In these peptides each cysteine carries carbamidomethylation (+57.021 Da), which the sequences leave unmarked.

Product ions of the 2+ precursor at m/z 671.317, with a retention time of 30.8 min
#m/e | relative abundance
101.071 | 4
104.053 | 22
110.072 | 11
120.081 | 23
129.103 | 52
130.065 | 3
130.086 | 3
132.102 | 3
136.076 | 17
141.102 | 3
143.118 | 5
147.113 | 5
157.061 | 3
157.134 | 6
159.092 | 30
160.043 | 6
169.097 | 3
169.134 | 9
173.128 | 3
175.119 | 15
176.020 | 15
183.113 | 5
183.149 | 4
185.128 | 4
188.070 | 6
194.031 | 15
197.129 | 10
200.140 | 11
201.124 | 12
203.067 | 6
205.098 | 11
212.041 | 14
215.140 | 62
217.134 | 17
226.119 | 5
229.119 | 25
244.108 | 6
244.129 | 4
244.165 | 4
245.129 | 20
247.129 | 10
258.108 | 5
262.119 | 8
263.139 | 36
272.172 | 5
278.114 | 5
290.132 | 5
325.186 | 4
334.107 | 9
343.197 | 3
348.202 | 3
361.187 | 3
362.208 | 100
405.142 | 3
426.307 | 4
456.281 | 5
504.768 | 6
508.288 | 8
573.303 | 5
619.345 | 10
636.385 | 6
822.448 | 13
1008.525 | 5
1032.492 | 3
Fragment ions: y1 +R (175.119), y4 +GYI (508.288), y5 +K (636.385), y7 +GE (822.448), y8 +W (1008.525), y8++ (504.768), b2 +SD (203.067), b3 +M (334.107), M immonium (104.053), Y immonium (136.076), W immonium (159.092)
First choice: SDMWGEKGYIR
Probability: 80%

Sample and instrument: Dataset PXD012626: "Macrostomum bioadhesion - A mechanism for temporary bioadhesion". The sample was obtained from Macrostomum lignano. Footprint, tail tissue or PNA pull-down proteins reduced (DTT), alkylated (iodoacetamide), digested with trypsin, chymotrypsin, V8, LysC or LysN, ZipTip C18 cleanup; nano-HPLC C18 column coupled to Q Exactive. Recorded for this sample: strain: DV1. The protease here was trypsin. Fragmentation by HCD; spectra measured on Q Exactive.